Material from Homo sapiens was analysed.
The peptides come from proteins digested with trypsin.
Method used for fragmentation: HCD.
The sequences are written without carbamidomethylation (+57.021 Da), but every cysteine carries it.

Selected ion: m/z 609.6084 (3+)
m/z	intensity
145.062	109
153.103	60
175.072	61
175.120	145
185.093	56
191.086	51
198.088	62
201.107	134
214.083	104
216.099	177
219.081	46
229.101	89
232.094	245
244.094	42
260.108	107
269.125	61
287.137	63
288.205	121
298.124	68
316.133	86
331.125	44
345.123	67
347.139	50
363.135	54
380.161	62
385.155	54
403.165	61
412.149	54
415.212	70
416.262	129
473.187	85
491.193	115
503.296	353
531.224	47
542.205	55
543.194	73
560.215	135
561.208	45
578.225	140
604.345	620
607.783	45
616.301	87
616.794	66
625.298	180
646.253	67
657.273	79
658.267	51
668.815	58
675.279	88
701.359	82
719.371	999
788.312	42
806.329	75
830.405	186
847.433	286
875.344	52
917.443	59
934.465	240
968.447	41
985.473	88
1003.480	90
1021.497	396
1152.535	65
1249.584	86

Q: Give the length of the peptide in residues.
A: 17 amino acid residues.

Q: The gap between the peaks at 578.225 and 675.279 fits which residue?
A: The residue mass of proline (P) is 97.053, which matches the gap of 97.054.

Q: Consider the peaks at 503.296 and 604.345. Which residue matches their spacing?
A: Taking the difference yields 101.049, in agreement with threonine (T), residue mass 101.048.

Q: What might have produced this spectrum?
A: SGSMQSPMSSQDTSQLR (99%)

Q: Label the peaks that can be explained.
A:
175.120 y1
288.205 y2
416.262 y3
503.296 y4
604.345 y5
719.371 y6
847.433 y7
934.465 y8
1021.497 y9
1152.535 y10
1249.584 y11
625.298 y11(2+)
668.815 y12(2+)
145.062 b2
232.094 b3
363.135 b4
491.193 b5
578.225 b6
675.279 b7
806.329 b8
701.359 y6-H2O
830.405 y7-NH3
415.212 y7-H2O(2+)
917.443 y8-NH3
1003.480 y9-H2O
214.083 b3-H2O
345.123 b4-H2O
473.187 b5-H2O
560.215 b6-H2O
657.273 b7-H2O
788.312 b8-H2O
875.344 b9-H2O
175.072 int. SS
185.093 int. SP
191.086 int. SM-CO
198.088 int. QS-H2O
201.107 int. PM-CO
216.099 int. QS
219.081 int. SM
229.101 int. PM
244.094 int. QD
260.108 int. MQ
298.124 int. SPM-H2O
316.133 int. SPM
331.125 int. SQD
347.139 int. SMQ
403.165 int. SPMS
531.224 int. PMSSQ
646.253 int. PMSSQD

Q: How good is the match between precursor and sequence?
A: From the calculated m/z, 609.6051, an error of +5.4 ppm follows.